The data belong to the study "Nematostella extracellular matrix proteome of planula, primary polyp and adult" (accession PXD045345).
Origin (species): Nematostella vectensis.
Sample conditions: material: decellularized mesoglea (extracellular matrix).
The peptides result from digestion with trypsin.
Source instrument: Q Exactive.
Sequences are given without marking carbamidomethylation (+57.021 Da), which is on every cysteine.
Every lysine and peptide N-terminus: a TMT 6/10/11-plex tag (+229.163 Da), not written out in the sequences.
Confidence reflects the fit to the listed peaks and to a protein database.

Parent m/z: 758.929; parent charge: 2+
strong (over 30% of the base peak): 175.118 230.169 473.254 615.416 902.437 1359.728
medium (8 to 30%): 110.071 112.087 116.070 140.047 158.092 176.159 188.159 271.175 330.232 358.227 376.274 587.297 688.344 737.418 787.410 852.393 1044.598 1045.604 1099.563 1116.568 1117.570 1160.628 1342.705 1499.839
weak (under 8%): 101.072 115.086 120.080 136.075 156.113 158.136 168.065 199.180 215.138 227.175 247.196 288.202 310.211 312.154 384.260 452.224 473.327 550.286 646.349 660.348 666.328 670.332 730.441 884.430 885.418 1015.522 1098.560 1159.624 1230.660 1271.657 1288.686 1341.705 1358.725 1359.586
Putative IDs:
- QDNTVDLTLLR (confidence 0.99)
Theoretical neutral mass: 1515.8460 Da; Matched intensity: 62%; Neutral mass: 1515.843 Da; Residues whose order the peaks leave open: none
Explained peaks: {"imm(Q)": 101.07, "imm(R-NH3)": 112.09, "y1-NH3": 158.09, "y1": 175.12, "int. LL-CO": 199.18, "int. LT": 215.14, "int. LL": 227.18, "intact tag": 230.17, "y2-NH3": 271.18, "y2": 288.20, "a1": 330.23, "b1": 358.23, "y3-NH3": 384.26, "b2": 473.25, "b3": 587.30, "y5": 615.42, "a4": 660.35, "b4-H2O": 670.33, "b4": 688.34, "y6": 730.44, "b5": 787.41, "b6-H2O": 884.43, "b6-NH3": 885.42, "b6": 902.44, "b7": 1015.52, "y9": 1044.60, "b8-H2O": 1098.56, "b8": 1116.57, "b8 iso1": 1117.57, "y10": 1159.62}